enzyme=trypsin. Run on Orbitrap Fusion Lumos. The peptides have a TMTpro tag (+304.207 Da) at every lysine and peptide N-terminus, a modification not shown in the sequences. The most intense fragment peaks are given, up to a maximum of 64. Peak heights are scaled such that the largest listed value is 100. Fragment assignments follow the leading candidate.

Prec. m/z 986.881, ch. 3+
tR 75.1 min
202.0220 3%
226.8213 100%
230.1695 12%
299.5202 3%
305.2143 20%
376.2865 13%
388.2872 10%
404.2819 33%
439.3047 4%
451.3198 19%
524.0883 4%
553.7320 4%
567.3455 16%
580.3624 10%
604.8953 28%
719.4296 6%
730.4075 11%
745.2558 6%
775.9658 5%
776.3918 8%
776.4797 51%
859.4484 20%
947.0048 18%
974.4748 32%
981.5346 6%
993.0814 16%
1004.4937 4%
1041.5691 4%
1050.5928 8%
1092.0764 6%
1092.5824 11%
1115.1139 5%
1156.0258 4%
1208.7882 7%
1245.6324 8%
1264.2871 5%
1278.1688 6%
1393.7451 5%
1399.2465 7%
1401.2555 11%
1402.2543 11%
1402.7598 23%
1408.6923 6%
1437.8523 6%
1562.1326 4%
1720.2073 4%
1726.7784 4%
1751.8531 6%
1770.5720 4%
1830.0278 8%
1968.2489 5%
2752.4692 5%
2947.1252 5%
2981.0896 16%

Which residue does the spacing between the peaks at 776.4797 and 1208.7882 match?
A gap of 432.3085 fits lysine (K) with a TMTpro tag, residue mass 432.3021.

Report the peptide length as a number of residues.
17 residues in total.

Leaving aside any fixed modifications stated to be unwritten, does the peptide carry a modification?
Yes, this peptide carries deamidation on N5.

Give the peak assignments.
451.32 is y1, 580.36 is y2, 776.48 is y4, 1208.79 is y5, 604.90 is y5++, 1437.85 is y7, 719.43 is y7++, 775.97 is y8++, 993.08 is y12++, 1050.59 is y13++, 1115.11 is y14++, 1278.17 is y16++, 404.28 is b1, 567.35 is b2, 730.41 is b3, 859.45 is b4, 974.47 is b5, 1245.63 is b8, 1408.69 is b9, 1092.08 is b13++, 376.29 is a1, 305.21 is whole tag, 1092.58 is b13++ isotope

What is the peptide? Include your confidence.
VYYEN[Deamidated]GTLYINDKPVEK
ID confidence: near certain